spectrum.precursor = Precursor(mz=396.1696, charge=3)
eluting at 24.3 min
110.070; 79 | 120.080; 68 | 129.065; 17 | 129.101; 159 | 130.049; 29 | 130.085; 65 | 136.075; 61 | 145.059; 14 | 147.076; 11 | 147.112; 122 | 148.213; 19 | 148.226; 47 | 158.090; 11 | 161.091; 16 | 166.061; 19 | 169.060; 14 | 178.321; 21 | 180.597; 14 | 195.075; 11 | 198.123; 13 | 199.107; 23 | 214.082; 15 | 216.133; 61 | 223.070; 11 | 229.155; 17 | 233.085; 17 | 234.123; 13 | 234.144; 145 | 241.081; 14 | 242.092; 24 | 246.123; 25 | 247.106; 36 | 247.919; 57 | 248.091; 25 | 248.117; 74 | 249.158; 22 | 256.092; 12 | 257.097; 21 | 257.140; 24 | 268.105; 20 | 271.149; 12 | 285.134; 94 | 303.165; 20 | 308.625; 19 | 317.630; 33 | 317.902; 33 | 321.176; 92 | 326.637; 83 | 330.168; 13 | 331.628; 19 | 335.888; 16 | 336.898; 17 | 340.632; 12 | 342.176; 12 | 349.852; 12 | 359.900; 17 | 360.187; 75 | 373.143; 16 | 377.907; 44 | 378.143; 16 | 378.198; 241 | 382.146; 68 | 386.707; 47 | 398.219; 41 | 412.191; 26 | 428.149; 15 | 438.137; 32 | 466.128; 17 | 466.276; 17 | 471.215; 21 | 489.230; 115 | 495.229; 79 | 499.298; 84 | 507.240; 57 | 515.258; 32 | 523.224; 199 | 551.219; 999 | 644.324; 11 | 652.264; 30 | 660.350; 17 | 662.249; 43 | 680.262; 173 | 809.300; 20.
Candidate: FHIEEEGSSK + an aluminium ion in place of three protons (+23.958 Da) (site open)
Estimated probability: 90%
Next best: none
Measured neutral mass: 1185.487 Da
Ion assignments: 110.070 imm. H, 120.080 imm. F, 129.101 y1-H2O+, 130.085 y1-NH3+, 145.059 internal-GS, 147.112 y1+, 161.091 y3++, 180.597 y4-H2O++, 216.133 y2-H2O+, 234.144 y2+, 257.140 a2+, 285.134 b2+, 303.165 y3-H2O+, 321.176 y3+, 331.628 b5-H2O++, 340.632 b5++, 360.187 y4-H2O+, 378.198 y4+, 398.219 b3+, 489.230 y5-H2O+, 507.240 y5+, 523.224 a4+, 551.219 b4+, 652.264 a5+, 662.249 b5-H2O+, 680.262 b5+, 809.300 b6+

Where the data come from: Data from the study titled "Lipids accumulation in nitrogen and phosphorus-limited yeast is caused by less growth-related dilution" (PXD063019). The study covers Yarrowia lipolytica and Rhodotorula toruloides. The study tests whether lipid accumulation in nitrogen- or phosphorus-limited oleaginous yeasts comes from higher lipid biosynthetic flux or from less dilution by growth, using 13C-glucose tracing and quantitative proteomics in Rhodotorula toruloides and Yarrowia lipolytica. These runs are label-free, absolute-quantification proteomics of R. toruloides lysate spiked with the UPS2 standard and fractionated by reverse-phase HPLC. The sample: strain: IFO0880; material: cells; method: label-free data-dependent acquisition, Orbitrap Fusion Lumos. The proteins had been digested by trypsin. Fragmentation: HCD.